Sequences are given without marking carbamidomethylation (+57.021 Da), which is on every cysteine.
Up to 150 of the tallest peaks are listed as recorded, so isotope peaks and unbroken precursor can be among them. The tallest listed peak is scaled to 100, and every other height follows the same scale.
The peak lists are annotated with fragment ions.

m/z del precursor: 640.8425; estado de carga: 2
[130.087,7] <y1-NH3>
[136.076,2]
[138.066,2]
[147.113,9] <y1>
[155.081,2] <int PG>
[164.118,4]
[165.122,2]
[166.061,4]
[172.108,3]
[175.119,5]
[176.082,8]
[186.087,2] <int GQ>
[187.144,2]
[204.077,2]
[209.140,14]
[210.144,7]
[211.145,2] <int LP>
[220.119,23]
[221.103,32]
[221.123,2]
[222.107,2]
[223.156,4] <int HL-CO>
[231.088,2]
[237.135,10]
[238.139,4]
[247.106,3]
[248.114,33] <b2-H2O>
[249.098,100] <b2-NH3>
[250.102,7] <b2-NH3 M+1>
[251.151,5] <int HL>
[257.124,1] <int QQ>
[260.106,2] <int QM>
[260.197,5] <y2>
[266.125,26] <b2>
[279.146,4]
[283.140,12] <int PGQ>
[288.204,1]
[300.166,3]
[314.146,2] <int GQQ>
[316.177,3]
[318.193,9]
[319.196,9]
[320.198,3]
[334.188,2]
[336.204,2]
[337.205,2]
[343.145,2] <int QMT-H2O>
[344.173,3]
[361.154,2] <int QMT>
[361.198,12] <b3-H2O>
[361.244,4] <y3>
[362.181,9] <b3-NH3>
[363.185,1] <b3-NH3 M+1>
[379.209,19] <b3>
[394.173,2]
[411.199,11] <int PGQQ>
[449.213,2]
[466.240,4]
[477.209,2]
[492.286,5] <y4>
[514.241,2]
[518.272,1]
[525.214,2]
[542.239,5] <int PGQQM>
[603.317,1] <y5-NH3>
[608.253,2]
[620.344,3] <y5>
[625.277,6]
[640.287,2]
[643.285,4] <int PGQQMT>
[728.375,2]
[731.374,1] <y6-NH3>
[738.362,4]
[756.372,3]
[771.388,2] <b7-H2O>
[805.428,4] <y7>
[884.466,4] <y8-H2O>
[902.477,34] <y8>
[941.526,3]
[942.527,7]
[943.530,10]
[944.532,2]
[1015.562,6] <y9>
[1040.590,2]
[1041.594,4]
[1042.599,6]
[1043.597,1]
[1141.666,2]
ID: QHLPGQQMTLK, 99%
Mods: none | Formula: C55H93N17O16S | Calculated monoisotopic mass: 1279.6707 Da | Precursor mass error: -0.2 ppm | Share of listed intensity explained: 59% | Cleavages seen: 8 of 10 | Source protein: Complement C3 (C3, A0A9L0RG95) | Position in protein: 646-656 | Stretches of unproven order: Q1-H2, G5-Q6

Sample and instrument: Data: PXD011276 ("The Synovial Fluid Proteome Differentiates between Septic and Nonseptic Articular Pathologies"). The sample under study is from Equus caballus. Experimental condition: material: synovial fluid; health: healthy; collection: post mortem, abattoir; extract: ProteoMiner low-abundance protein enrichment, on-bead tryptic digest. The sample was digested using trypsin. Instrument used: Q Exactive.